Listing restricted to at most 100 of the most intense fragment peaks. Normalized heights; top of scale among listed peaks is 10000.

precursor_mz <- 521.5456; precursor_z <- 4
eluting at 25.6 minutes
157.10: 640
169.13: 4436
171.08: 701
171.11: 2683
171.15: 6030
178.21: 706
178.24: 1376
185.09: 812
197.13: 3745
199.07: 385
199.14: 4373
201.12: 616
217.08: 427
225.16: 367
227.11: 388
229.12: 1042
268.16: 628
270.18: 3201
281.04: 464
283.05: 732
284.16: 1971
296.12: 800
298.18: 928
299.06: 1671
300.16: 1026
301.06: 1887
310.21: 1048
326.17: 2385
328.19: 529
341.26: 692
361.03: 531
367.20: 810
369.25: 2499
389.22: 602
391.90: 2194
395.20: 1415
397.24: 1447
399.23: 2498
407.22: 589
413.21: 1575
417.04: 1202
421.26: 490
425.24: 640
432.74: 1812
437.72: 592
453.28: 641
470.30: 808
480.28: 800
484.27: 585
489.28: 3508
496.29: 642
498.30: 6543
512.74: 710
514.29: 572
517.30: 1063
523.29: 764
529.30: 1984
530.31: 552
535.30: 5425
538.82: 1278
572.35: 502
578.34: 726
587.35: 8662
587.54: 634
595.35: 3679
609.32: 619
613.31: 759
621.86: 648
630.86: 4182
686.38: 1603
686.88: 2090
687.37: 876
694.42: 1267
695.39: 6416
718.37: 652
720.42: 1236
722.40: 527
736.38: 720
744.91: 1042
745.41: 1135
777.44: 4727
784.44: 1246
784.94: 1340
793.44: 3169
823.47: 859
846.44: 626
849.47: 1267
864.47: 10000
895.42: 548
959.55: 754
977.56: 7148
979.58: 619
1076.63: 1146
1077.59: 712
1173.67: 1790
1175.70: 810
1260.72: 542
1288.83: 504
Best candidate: VVAVEPVESPVLSGGKPGPHK
Probability: 99%
PTMs: none
Molecular formula: C94H155N25O28
Monoisotopic mass: 2082.1473 Da
Explained intensity: 81%
Bonds covered: 14 of 20
Stretches of unproven order: G15-K16, P17-K21
Annotated peaks: internal SP-CO (157.10); internal PV-CO (169.13); internal VA (171.11); a2 (171.15); internal SP (185.09); internal PV (197.13); internal ES-H2O (199.07); b2 (199.14); internal LS (201.12); internal ES (217.08); internal EP (227.11); internal VE (229.12); y5^2 (268.16); b3 (270.18); internal SPV (284.16); internal AVE (300.16); internal PVL (310.21); internal VEP (326.17); a4 (341.26); b4 (369.25); y8^2 (389.22); y12^3 (391.90); internal VAVE (399.23); internal PVES (413.21); internal VEPV (425.24); y9^2 (432.74); a5 (470.30); b5-H2O (480.28); y10^2 (489.28); b5 (498.30); p-NH3^4 (517.30); y16^3 (529.30); y5 (535.30); y11^2 (538.82); y12-H2O^2 (578.34); y12^2 (587.35); b6 (595.35); internal PVESPV (609.32); y13-H2O^2 (621.86); y13^2 (630.86); y14-H2O^2 (686.38); y14-NH3^2 (686.88); b7 (694.42); y14^2 (695.39); y7 (720.42); y15^2 (744.91); y15^2 iso1 (745.41); y8 (777.44); y16-H2O^2 (784.44); y16-H2O^2 iso1 (784.94); y16^2 (793.44); b8 (823.47); y9 (864.47); y10-H2O (959.55); y10 (977.56); y11 (1076.63); y12 (1173.67); y13 (1260.72)

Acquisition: The sample originates from Pyropia haitanensis. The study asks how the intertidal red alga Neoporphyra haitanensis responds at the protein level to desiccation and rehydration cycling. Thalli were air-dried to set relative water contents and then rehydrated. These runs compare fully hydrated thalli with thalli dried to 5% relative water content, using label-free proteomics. The sample: material: thalli; treatment: hydrated (control). Protein cleavage by trypsin. Mass spectrometer Orbitrap Fusion Lumos, fragmentation HCD.